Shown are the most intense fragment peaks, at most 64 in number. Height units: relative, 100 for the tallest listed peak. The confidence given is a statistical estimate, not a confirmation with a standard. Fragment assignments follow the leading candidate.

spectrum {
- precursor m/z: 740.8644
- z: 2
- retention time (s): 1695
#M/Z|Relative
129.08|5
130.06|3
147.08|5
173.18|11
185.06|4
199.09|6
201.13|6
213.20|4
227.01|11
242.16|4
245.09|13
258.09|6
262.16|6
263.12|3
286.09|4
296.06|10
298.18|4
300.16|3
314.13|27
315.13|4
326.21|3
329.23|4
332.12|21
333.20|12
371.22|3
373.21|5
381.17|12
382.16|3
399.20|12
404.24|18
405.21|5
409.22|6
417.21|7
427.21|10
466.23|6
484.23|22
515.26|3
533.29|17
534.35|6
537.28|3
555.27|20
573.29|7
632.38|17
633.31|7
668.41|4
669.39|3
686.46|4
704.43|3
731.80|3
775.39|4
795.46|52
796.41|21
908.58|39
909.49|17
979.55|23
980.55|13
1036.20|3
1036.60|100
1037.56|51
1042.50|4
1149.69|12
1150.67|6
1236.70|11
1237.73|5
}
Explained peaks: 147.08 [y1], 262.16 [y2], 333.20 [y3], 404.24 [y4], 533.29 [y5], 632.38 [y6], 795.46 [y7], 908.58 [y8], 979.55 [y9], 1036.60 [y10], 1149.69 [y11], 1236.70 [y12], 245.09 [b2], 332.12 [b3], 573.29 [b6], 686.46 [b7], 129.08 [y1-H2O], 515.26 [y5-H2O], 227.01 [b2-H2O], 314.13 [b3-H2O], 427.21 [b4-H2O], 484.23 [b5-H2O], 555.27 [b6-H2O], 668.41 [b7-H2O], 417.21 [a4], 405.21 [y4 iso1], 534.35 [y5 iso1], 633.31 [y6 iso1], 796.41 [y7 iso1], 909.49 [y8 iso1], 980.55 [y9 iso1], 1037.56 [y10 iso1], 1150.67 [y11 iso1], 1237.73 [y12 iso1]
Top hit: EDSLGAIYVEAADK
Estimated confidence: 99%
Also possible: -
Chemical formula: C64H101N15O25
Mass error: +3.3 ppm
Matched intensity: 80%
Bond coverage: 12 of 13
From protein: Uncharacterized protein (Nmar_0110, A9A149)
Protein's organism: Nitrosopumilus maritimus
Neutral mass: 1479.714 Da

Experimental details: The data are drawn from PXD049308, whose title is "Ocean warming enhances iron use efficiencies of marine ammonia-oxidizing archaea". This sample is of Nitrosopumilus maritimus SCM1 origin. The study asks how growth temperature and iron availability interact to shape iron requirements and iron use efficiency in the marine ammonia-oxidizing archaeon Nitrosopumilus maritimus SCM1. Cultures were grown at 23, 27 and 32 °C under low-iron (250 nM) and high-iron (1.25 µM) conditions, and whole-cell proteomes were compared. Recorded for this sample: strain: SCM1; material: whole cells; medium: trace metal clean medium with 1 mM ammonia. Digestion was done with trypsin. The instrument used was Orbitrap Fusion. Fragment masses are of low resolution, good to about 0.5 m/z.